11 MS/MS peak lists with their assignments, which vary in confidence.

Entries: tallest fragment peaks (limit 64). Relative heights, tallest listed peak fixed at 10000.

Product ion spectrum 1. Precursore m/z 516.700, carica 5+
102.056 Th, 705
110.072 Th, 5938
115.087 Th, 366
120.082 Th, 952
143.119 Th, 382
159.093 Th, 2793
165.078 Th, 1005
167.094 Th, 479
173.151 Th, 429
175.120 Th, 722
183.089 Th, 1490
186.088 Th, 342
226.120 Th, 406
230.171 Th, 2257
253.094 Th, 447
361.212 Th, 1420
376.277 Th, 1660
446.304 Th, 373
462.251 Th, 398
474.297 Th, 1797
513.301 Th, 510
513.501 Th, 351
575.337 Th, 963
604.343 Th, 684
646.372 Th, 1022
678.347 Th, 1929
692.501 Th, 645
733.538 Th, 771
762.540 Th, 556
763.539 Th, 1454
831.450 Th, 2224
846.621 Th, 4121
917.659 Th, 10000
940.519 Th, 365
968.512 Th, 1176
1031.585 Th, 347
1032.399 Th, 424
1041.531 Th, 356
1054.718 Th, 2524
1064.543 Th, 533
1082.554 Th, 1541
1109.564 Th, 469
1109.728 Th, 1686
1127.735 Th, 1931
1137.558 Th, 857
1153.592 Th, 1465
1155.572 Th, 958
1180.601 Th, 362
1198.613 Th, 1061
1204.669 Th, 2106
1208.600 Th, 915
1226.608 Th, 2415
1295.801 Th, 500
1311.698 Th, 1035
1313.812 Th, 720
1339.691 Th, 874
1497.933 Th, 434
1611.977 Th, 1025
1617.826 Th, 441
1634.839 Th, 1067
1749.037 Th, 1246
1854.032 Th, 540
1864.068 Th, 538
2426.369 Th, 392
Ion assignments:
y1 +K[+229.1629]	376.277
y2 +K[+229.1629]	733.538
y3 +L	846.621
y4 +A	917.659
y5 +H	1054.718
b1 +[+229.1629]-M	361.212
b2 +I	474.297
b5 +ELD	831.450
b6 +H	968.512
b7 +N	1082.554
b8 +A	1153.592
b7-H2O	1064.543
a2	446.304
a6	940.519
int NA	186.088
int DH	253.094
imm(E)	102.056
imm(H)	110.072
imm(W)	159.093
whole tag	230.171
Leading candidate: [+229.1629]-MIELDHNAWWHALK[+229.1629]K[+229.1629]
Confidence: likely

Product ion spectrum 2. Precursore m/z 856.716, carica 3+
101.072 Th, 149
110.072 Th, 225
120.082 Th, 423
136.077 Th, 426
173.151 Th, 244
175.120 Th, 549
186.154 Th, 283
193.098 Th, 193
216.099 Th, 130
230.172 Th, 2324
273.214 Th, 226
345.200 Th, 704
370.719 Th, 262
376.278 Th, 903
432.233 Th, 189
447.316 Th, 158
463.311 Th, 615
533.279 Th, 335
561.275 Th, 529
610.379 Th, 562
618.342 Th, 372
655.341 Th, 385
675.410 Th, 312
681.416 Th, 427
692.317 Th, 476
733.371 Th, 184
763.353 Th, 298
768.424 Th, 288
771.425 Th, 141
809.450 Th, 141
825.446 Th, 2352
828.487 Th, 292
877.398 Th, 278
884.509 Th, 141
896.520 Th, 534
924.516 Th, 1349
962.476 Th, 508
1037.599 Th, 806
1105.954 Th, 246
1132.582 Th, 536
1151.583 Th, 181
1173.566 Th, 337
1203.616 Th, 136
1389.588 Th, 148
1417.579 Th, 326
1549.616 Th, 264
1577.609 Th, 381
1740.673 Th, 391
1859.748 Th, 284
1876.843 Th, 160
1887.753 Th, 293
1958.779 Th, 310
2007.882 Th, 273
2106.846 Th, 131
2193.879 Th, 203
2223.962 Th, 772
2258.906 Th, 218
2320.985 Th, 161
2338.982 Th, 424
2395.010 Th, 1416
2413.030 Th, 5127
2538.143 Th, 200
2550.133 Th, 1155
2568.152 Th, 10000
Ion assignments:
y1 +K[+229.1629]	376.278
y2 +S	463.311
y3 +F	610.379
y4 +A	681.416
y5 +F	828.487
y7 +C[+57.0215]Y	1151.583
y14	1876.843
y15 +M	2007.882
y17 +SE	2223.962
b1 +[+229.1629]-D	345.200
b2 +S	432.233
b3 +E	561.275
b4 +M	692.317
b5 +A	763.353
b6 +N	877.398
b11	1417.579
b12 +C[+57.0215]	1577.609
b13 +Y	1740.673
b14 +F	1887.753
b15 +A	1958.779
a3	533.279
a11	1389.588
a12	1549.616
a14	1859.748
precursor	2568.152
imm(F)	120.082
imm(Y)	136.077
whole tag	230.172
Leading candidate: [+229.1629]-DSEMANSSNTEC[+57.0215]YFAFSK[+229.1629] + a sodium ion in place of a proton (+21.982 Da) (site open)
Confidence: very likely
Source protein: Hypothetical lipoprotein (H16_B2304, Q0JYT8) | Position in protein: 148-165

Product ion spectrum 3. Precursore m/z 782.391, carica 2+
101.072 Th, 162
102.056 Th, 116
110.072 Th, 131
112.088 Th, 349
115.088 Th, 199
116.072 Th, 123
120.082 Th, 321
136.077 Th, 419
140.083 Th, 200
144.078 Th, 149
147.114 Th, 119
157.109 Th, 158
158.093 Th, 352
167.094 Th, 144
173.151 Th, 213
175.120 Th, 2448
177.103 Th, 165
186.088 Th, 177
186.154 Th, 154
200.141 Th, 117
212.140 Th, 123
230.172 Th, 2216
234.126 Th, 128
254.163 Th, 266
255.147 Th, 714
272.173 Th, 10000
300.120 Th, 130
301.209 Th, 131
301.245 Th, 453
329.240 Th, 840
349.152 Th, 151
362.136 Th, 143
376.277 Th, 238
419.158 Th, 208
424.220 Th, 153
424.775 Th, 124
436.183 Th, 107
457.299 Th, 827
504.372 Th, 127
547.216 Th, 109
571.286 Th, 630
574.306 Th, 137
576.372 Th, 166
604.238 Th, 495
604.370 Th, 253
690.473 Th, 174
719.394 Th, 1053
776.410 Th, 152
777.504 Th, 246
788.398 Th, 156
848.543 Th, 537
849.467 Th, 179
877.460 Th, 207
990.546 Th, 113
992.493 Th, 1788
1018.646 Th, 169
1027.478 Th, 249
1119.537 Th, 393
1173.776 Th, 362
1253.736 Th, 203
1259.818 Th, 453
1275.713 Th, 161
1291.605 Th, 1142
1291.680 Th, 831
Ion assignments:
y1 +R	175.120
y2 +P	272.173
y5 +PSD	571.286
b1 +[+229.1629]-V	329.240
b2 +Q	457.299
b3 +F	604.370
b4 +D	719.394
b5 +G	776.410
b6 +T	877.460
b7 +D	992.493
b10 +PSD	1291.605
y1-H2O	157.109
y1-NH3	158.093
y2-H2O	254.163
y2-NH3	255.147
a1	301.245
a3	576.372
a6	849.467
int DPS	300.120
imm(Q)	101.072
imm(R-NH3)	112.088
imm(F)	120.082
whole tag	230.172
Leading candidate: [+229.1629]-VQFDGTDPSDPR via the M+1 peak
Confidence: near certain
Bond coverage: 9 of 11 | Source protein: DUF3568 family protein (H16_A1274, Q0KC57) | Position in protein: 96-107

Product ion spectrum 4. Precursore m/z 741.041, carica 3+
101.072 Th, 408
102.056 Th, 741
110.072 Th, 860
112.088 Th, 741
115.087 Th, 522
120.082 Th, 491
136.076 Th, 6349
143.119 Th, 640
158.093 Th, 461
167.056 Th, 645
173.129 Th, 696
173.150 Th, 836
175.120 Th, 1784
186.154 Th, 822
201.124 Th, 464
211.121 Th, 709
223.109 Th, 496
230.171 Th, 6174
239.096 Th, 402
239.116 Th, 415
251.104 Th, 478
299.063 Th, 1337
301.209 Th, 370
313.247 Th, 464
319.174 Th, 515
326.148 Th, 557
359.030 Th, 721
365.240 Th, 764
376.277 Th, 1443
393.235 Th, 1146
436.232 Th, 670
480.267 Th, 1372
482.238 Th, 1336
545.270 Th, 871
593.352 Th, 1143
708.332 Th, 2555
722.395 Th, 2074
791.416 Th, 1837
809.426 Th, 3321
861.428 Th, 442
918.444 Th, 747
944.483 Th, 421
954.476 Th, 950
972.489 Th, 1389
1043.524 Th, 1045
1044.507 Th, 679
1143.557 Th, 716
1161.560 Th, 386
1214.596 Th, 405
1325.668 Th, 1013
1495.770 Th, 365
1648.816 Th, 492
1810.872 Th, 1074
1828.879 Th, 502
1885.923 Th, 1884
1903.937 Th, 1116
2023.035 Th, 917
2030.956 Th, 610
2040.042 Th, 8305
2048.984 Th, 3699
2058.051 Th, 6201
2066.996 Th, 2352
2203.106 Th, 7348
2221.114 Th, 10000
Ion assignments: no ion series assigned
Leading candidate: unidentified

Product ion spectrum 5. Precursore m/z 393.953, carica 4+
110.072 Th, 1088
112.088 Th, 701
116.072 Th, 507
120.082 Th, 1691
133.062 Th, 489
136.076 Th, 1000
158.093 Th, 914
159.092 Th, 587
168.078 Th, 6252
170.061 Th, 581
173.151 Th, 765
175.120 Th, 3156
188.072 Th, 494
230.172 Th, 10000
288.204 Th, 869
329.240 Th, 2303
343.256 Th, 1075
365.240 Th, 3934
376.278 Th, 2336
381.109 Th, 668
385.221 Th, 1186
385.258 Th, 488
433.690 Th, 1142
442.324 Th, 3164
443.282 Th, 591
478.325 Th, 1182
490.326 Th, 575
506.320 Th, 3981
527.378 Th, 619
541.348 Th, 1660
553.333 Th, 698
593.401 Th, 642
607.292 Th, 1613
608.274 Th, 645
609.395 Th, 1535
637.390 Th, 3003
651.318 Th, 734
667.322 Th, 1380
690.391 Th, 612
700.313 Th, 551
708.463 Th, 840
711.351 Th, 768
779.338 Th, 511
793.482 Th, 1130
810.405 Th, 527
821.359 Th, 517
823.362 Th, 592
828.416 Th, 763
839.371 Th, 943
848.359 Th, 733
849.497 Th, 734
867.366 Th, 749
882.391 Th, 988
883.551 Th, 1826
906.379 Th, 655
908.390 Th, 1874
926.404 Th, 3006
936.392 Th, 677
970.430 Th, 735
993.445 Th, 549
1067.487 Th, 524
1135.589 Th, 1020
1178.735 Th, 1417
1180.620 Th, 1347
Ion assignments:
y1 +R	175.120
y2 +I	288.204
y9	970.430
y10 +P	1067.487
b2 +[+229.1629]-YL	506.320
y1-NH3	158.093
y3-NH3	385.221
y8-NH3^2+	433.690
b6-H2O	882.391
a1	365.240
a2	478.325
int GD[+37.9469]AV	381.109
imm(R-NH3)	112.088
imm(Y)	136.076
whole tag	230.172
Leading candidate: [+229.1629]-YLPSGDAVTNIR with a calcium ion in place of two protons (+37.947 Da) (unlocalised)
Confidence: toss-up

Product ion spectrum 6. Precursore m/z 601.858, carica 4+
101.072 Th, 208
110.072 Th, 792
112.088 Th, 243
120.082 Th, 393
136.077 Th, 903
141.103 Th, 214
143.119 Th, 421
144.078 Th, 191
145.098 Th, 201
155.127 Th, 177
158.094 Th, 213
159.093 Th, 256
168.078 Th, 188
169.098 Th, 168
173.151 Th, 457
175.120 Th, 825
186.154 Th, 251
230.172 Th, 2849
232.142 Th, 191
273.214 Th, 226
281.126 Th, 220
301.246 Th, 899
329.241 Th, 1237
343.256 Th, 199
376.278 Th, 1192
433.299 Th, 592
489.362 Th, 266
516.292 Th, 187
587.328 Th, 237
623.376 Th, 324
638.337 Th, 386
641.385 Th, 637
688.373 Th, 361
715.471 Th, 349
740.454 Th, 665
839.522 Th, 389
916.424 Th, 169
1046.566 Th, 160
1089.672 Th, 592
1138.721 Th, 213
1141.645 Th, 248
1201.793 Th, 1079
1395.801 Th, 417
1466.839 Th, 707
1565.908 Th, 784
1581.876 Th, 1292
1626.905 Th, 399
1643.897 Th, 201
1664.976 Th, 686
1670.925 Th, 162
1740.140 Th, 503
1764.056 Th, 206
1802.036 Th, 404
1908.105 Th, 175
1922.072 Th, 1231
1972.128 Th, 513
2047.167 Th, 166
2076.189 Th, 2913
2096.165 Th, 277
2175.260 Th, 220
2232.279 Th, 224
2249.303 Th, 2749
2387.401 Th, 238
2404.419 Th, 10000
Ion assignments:
y1 +K[+229.1629]	376.278
y2 +G	433.299
y9	1395.801
y10 +A	1466.839
y11 +V	1565.908
y12 +V	1664.976
y13 +V	1764.056
y15 +GS	1908.105
y17 +PA	2076.189
b1 +[+229.1629]-V	329.241
b5	641.385
b6 +V	740.454
b7 +V	839.522
b16	1972.128
b5-H2O	623.376
a1	301.246
precursor	2404.419
whole tag	230.172
Leading candidate: [+229.1629]-VPAGSVVVAGNLPSK[+229.1629]DGK[+229.1629] + a sodium ion in place of a proton (+21.982 Da) (site open)
Confidence: very likely
Source protein: 2,3,4,5-tetrahydropyridine-2,6-dicarboxylate N-succinyltransferase (dapD, Q0KA05) | Position in protein: 229-246

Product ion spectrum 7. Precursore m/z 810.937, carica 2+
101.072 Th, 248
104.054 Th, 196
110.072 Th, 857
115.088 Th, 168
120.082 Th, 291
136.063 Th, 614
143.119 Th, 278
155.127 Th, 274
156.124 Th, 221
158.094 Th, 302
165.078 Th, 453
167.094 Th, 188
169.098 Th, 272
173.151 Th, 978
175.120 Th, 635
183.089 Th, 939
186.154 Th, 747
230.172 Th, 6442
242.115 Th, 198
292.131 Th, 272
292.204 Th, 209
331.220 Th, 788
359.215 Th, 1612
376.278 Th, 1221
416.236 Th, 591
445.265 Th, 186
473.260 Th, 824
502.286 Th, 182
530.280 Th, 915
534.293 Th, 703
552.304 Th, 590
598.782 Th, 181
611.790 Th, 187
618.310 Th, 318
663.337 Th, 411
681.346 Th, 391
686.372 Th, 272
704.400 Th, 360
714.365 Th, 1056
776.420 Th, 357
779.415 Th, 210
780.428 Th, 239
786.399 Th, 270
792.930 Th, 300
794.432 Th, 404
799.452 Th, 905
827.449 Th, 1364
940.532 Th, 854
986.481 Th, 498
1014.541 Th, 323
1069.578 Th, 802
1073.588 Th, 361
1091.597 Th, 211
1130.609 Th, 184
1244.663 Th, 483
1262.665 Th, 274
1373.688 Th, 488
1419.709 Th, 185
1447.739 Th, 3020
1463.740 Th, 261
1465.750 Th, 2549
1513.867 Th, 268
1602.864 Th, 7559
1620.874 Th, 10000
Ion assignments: no ion series assigned
Leading candidate: not identified

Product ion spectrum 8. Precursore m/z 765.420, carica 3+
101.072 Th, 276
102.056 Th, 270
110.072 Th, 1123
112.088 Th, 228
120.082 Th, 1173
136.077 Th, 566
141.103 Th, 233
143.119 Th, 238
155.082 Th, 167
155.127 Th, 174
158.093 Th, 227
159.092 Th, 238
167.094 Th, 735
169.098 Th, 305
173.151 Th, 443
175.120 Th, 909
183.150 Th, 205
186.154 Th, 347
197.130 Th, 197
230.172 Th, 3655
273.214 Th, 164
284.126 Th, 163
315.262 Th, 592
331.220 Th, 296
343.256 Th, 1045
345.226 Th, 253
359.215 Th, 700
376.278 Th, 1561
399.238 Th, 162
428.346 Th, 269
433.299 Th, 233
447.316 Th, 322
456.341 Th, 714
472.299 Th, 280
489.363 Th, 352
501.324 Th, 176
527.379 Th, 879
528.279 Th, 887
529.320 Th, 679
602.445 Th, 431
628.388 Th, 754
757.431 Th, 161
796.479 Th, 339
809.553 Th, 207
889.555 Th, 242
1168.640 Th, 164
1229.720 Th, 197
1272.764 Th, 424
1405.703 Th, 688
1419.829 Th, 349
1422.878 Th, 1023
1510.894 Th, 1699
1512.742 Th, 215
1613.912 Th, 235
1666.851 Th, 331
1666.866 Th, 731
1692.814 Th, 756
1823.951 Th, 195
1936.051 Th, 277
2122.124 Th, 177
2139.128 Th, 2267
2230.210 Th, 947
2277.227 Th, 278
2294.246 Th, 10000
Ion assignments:
y1 +K[+229.1629]	376.278
y2 +L	489.363
y3 +I	602.445
y6 +ATD	889.555
y14	1666.866
y17 +LGV	1936.051
b1 +[+229.1629]-E	359.215
b2 +L	472.299
b3 +G	529.320
b4 +V	628.388
b6 +PA	796.479
b12	1405.703
b15 +ATD	1692.814
a1	331.220
a3	501.324
precursor	2294.246
imm(E)	102.056
whole tag	230.172
Leading candidate: [+229.1629]-ELGVPAVVGC[+57.0215]GDATDILK[+229.1629] + a sodium ion in place of a proton (+21.982 Da) (site open)
Confidence: very likely
Source protein: Phosphoenolpyruvate synthase (ppsA, Q0KA33) | Position in protein: 431-448

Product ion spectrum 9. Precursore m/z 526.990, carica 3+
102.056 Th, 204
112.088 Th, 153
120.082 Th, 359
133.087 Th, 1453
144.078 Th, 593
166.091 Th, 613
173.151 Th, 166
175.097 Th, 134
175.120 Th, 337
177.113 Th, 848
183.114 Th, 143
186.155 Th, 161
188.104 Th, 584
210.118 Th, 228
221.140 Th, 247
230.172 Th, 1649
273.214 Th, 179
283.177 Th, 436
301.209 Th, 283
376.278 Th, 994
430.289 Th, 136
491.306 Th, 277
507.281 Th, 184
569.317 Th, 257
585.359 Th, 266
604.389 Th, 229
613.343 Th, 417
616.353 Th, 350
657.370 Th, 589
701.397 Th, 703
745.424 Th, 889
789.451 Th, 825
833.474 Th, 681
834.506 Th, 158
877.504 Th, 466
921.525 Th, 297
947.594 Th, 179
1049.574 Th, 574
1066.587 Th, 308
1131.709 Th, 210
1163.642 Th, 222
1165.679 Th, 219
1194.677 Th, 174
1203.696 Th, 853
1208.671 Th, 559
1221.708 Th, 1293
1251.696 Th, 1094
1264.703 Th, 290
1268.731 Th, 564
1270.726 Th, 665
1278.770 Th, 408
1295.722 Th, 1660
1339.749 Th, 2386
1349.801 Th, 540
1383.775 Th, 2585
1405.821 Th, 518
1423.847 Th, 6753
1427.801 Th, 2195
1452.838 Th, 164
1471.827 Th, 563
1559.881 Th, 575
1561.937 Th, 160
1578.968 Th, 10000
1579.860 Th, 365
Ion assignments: no ion series assigned
Leading candidate: not identified

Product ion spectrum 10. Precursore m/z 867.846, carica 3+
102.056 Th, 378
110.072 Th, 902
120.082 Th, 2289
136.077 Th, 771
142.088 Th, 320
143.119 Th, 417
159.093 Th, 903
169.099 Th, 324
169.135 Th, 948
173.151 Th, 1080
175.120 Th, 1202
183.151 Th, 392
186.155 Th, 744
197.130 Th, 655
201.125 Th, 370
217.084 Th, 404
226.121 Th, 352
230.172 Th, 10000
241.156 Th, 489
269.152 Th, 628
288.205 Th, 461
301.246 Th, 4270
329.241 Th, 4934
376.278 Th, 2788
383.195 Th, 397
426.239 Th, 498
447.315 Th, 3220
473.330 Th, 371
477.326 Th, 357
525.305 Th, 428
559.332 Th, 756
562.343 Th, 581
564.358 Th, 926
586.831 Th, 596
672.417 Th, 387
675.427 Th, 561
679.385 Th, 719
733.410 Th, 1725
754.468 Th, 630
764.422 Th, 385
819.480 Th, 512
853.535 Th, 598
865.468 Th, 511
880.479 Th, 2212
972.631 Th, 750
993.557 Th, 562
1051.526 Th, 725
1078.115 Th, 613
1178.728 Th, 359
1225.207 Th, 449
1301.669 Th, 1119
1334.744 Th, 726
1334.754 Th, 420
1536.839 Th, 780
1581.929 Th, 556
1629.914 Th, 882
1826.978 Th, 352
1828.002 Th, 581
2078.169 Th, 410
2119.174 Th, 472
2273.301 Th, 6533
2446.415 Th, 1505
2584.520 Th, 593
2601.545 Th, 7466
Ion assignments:
y1 +K[+229.1629]	376.278
y2 +A	447.315
y3 +D	562.343
y4 +L	675.427
y7 +IAL	972.631
y10 +PQD[+21.9819]	1334.754
y12 +TT	1536.839
y20	2273.301
b1 +[+229.1629]-V	329.241
b6	754.468
b7 +V	853.535
b14	1629.914
a1	301.246
precursor	2601.545
int PVTGA	426.239
int PVTGAV	525.305
whole tag	230.172
Leading candidate: [+229.1629]-VPVTGAVIVTTPQDIALLDAK[+229.1629] with a sodium ion in place of a proton (+21.982 Da) (unlocalised)
Confidence: very likely
Source protein: Iron-sulfur cluster carrier protein (mrp, Q0K7K2) | Position in protein: 228-248

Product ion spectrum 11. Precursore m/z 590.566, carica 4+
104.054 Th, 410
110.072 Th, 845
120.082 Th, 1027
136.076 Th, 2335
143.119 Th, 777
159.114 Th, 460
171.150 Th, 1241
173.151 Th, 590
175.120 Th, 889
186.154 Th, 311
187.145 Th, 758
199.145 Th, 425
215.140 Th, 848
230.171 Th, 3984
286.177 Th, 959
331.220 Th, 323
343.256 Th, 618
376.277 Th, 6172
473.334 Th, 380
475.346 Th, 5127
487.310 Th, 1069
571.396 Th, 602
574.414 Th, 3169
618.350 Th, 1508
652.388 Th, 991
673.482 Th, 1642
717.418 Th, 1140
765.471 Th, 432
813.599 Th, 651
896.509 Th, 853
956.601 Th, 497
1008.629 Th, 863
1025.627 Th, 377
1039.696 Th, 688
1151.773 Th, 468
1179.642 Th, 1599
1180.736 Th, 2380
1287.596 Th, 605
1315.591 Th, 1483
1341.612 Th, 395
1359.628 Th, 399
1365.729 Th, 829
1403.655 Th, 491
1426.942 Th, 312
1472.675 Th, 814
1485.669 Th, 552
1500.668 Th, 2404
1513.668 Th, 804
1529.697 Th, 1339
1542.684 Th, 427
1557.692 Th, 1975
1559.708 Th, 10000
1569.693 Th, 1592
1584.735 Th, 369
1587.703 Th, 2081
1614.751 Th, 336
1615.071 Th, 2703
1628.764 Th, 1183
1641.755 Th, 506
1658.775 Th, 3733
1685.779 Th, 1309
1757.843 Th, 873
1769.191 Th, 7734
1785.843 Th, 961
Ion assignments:
y1 +K[+229.1629]	376.277
y2 +V	475.346
y3 +V	574.414
y4 +V	673.482
y11	1365.729
b1 +[+229.1629]-T	331.220
b3 +VG	487.310
b4 +M	618.350
b5 +V	717.418
b10	1315.591
b12 +AN	1500.668
b13 +S	1587.703
b15 +VV	1785.843
y7-NH3	956.601
b13-H2O	1569.693
a10	1287.596
a12	1472.675
a13	1559.708
a15	1757.843
int SVV	286.177
imm(M)	104.054
imm(Y)	136.076
whole tag	230.171
Leading candidate: [+229.1629]-TVGMVYNPGEANSVVVVK[+229.1629] + a calcium ion in place of two protons (+37.947 Da) (site open)
Confidence: very likely
Source protein: ABC transporter substrate-binding protein (H16_A1399, Q0KBT6) | Position in protein: 164-181

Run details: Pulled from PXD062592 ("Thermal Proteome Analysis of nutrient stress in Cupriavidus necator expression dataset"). Species sampled: Cupriavidus necator H16. The proteins were cleaved with trypsin. What were the spectra measured on? Q Exactive. Multiply charged fragments may be listed at their singly charged m/z, since the data were charge-deconvoluted.